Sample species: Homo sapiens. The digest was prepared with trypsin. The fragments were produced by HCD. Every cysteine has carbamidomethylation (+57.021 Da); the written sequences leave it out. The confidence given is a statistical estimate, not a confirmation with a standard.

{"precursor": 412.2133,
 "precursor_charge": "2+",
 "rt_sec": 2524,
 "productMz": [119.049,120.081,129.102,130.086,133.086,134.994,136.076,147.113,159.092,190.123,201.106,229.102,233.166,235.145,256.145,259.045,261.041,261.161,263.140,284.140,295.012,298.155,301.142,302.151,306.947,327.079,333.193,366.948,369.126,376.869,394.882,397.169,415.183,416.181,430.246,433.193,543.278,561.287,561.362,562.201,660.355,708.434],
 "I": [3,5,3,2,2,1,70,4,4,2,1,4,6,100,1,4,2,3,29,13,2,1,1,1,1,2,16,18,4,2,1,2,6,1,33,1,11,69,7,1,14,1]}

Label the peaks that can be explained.
y1 +K (147.11); y2 +W (333.19); y3 +P (430.25); y4 +M (561.29); y5 +V (660.36); b2 +YV (263.14); y1-H2O (129.10); y1-NH3 (130.09); y4-H2O (543.28); a2 (235.15); int(MP-CO) (201.11); int(MP) (229.10); int(PW-CO) (256.15); int(PW) (284.14); int(MPW) (415.18); imm. Y (136.08); imm. W (159.09)

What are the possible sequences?
YVMPWK - high